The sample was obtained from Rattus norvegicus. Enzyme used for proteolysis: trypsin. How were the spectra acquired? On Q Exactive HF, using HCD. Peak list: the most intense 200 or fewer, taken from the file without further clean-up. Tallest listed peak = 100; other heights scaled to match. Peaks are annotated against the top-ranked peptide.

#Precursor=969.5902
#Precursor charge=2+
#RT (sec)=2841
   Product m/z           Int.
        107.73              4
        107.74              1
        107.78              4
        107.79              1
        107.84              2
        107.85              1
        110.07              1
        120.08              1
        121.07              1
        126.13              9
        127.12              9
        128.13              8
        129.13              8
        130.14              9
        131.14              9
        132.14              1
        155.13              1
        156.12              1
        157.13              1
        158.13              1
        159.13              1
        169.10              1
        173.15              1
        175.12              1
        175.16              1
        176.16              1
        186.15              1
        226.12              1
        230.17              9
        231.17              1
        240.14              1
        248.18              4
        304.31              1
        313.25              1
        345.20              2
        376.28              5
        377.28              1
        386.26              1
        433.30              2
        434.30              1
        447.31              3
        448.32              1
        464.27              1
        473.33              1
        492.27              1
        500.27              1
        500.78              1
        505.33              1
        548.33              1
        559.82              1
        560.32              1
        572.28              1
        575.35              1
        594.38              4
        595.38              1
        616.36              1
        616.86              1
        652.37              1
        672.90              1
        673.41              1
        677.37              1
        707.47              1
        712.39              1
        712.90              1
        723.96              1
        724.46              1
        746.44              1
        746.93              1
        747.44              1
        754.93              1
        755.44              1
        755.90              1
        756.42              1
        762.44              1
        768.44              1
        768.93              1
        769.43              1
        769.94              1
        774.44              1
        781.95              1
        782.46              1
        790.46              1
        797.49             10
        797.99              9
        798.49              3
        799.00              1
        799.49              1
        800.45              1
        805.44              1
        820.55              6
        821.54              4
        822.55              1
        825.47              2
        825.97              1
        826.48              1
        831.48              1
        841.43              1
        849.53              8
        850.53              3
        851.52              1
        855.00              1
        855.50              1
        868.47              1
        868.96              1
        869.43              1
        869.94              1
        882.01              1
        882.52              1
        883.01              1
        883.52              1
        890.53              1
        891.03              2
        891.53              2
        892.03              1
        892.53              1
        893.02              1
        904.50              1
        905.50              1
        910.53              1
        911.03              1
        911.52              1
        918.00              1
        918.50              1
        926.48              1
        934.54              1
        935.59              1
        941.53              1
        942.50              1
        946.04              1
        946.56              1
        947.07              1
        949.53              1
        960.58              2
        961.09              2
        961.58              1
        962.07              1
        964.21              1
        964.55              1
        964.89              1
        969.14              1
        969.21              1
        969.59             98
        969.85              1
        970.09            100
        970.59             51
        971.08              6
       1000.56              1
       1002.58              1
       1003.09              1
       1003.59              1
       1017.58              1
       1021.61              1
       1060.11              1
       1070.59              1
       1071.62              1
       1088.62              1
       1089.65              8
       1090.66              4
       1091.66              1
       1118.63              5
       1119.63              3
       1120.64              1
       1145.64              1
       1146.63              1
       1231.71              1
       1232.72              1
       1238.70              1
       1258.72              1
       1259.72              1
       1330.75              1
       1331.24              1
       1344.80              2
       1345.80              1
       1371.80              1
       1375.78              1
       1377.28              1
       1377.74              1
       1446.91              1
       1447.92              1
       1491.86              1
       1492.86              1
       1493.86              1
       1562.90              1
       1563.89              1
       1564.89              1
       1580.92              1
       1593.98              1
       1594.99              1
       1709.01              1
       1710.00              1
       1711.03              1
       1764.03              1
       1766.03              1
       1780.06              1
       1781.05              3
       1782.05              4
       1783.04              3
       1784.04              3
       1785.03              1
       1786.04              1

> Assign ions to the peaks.
| m/z | ion |
|---|---|
| 970.09 | parent^2+ 13C |
| 969.59 | parent^2+ |
| 970.59 | parent^2+ 13C2 |
| 797.49 | y10^2+ |
| 797.99 | y10^2+ 13C |
| 131.14 | tag reporter |
| 130.14 | tag reporter |
| 127.12 | tag reporter |
| 230.17 | tag ion |
| 126.13 | tag reporter |
| 128.13 | tag reporter |
| 1089.65 | y8 |
| 129.13 | tag reporter |
| 849.53 | b3 |
| 820.55 | y5 |
| 376.28 | y1 |
| 1118.63 | b6 |
| 1090.66 | y8 13C |
| 594.38 | y3 |
| 798.49 | y10^2+ 13C2 |
| 447.31 | y2 |
| 850.53 | b3 13C |
| 1119.63 | b6 13C |
| 345.20 | b1 |
| 960.58 | parent-H2O^2+ |
| 961.09 | parent-H2O^2+ 13C |
| 1344.80 | b8 |
| 559.82 | b6^2+ |
| 961.58 | parent-H2O^2+ 13C2 |
| 505.33 | FK[+229.1629] internal |
| 595.38 | y3 13C |
| 1091.66 | y8 13C2 |
| 723.96 | y9^2+ |
| 492.27 | b2 |
| 672.90 | b8^2+ |
| 1491.86 | b9 |
| 377.28 | y1 13C |
| 1562.90 | b10 |
| 707.47 | y4 |
| 120.08 | imm. F |
| 1231.71 | b7 |
| 1345.80 | b8 13C |
| 724.46 | y9^2+ 13C |
| 746.93 | b9^2+ 13C |
| 746.44 | b9^2+ |
| 231.17 | tag ion 13C |
| 560.32 | b6^2+ 13C |
| 1492.86 | b9 13C |
| 781.95 | b10^2+ |
| 782.46 | b10^2+ 13C |
| 1563.89 | b10 13C |
| 935.59 | y6 |
| 448.32 | y2 13C |
| 1232.72 | b7 13C |
| 1594.99 | y10 13C |
| 616.36 | b7^2+ |
| 1593.98 | y10 |
| 1120.64 | b6 13C2 |
| 1446.91 | y9 |
| 1493.86 | b9 13C2 |
| 464.27 | a2 |
| 799.00 | y10^2+ 13C3 |
| 132.14 | tag reporter 13C |
| 1447.92 | y9 13C |
| 616.86 | b7^2+ 13C |
| 747.44 | b9^2+ 13C2 |
| 1564.89 | b10 13C2 |

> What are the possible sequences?
[+229.1629]-DFK[+229.1629]PGDLIFAK[+229.1629] (very high)

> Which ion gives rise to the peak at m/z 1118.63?
m/z 1118.63 is b6: the first 6 residues (DFKPGD), charge 1+.

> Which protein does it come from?
PC4 and SFRS1-interacting protein (Psip1, Q812D1), residues 4 to 14.

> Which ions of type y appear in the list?
y1, y2, y3, y4, y5, y6, y8, y9 and y10.

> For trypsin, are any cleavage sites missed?
No missed cleavages.